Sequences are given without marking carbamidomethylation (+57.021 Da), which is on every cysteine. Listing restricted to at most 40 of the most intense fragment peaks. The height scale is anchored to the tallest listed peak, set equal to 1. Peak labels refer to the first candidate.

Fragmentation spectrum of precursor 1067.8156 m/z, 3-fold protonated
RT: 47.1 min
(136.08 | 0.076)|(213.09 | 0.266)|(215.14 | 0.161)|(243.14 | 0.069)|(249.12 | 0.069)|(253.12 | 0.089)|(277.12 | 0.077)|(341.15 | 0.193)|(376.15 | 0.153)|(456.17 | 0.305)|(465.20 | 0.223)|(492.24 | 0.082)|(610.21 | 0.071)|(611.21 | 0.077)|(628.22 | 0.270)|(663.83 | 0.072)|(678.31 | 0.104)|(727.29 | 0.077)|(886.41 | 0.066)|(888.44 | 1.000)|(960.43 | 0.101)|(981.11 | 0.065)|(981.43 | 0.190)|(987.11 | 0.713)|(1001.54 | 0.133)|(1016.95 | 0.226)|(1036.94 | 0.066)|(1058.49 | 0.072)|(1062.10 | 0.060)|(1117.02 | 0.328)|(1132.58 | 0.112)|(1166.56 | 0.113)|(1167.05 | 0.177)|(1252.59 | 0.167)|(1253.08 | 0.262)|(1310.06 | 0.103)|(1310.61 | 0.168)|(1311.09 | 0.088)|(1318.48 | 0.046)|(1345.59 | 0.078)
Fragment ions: y4 492.24; y6 +GE 678.31; y8 +PI 888.44; y9 +I 1001.54; y10 +M 1132.58; y12^2 +GH 663.83; y16^2 886.41; y18^2 +NF 1016.95; y20^2 +TV 1117.02; y21^2 +V 1166.56; y23^2 +GD 1252.59; y24^2 +D 1310.06; y27^3 +PDQ 987.11; b2 +EL 243.14; a2 215.14; internal PD 213.09; internal FE-CO 249.12; internal FE 277.12; internal PDQ 341.15; internal PDQD 456.17; internal PDQDGD 628.22; y21^2 iso1 1167.05
Ranking:
1. ELPDQDGDVTVNFENSN[Deamidated]GHMIPIGEESTR | 75%
2. ELPDQDGDVTVNFEN[Deamidated]SNGHMIPIGEESTR | 10%
Too few site-determining ions to place the modification firmly.
Protein match: Phosphatase and actin regulator 2 (PHACTR2, O75167)
Location: 83-111
Protein's organism: Homo sapiens
Observed mass: 3200.425 Da

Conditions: The specimen is from Homo sapiens. Digestion of the proteins employed trypsin. Peptide fragmentation: HCD.